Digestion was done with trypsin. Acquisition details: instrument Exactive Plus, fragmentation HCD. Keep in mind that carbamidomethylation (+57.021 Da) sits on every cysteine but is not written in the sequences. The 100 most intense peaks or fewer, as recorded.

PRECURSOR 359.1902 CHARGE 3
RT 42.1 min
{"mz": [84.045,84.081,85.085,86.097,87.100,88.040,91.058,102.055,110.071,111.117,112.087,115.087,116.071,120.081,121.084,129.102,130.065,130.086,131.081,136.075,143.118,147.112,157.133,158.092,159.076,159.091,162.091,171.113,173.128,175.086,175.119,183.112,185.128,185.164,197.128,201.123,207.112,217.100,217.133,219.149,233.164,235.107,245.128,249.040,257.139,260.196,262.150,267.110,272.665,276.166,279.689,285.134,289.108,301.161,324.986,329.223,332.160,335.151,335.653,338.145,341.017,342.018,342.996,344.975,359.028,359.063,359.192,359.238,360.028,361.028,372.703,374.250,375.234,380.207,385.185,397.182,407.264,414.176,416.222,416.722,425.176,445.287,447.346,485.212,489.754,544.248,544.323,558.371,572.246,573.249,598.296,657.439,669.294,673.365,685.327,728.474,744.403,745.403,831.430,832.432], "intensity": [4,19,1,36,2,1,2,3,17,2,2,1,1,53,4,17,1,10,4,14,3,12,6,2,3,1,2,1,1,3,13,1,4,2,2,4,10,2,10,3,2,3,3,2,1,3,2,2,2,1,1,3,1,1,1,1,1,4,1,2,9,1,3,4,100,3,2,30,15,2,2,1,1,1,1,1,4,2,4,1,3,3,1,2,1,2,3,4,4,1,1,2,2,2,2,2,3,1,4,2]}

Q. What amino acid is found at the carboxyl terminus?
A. Lysine, symbol K.

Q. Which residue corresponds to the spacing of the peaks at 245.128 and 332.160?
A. Observed difference: 87.032. Matching residue: serine (S). Residue mass: 87.032.

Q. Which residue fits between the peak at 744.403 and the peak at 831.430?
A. A gap of 87.027 fits serine (S), residue mass 87.032.

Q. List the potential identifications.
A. PFSAEHFLK
Match confidence: 99%

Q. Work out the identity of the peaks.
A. 84.05 (E-H2O immonium), 84.08 (K-NH3 immonium), 85.09 (K-NH3 immonium M+1), 86.10 (L/I immonium), 87.10 (L/I immonium M+1), 102.06 (E immonium), 110.07 (H immonium), 120.08 (F immonium), 121.08 (F immonium M+1), 129.10 (y1-H2O), 130.09 (y1-NH3), 131.08 (int. SA-CO), 147.11 (y1), 159.08 (int. SA), 207.11 (int. FS-CO), 217.13 (a2), 235.11 (int. FS), 245.13 (b2), 257.14 (int. HF-CO), 260.20 (y2), 267.11 (int. EH), 272.67 (y4^2+), 285.13 (int. HF), 332.16 (b3), 335.15 (b6^2+), 335.65 (b6^2+ M+1), 338.15 (int. AEH), 359.19 (precursor^3+), 372.70 (y6^2+), 385.19 (b4-H2O), 407.26 (y3), 414.18 (int. EHF), 416.22 (y7^2+), 416.72 (y7^2+ M+1), 425.18 (int. SAEH), 485.21 (int. AEHF), 489.75 (y8^2+), 544.32 (y4), 669.29 (b6), 673.37 (y5), 744.40 (y6), 745.40 (y6 M+1), 831.43 (y7), 832.43 (y7 M+1)

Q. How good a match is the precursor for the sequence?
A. Theory gives m/z 359.1906; the error is then -1.0 ppm.

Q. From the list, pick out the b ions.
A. b2, b3 and b6.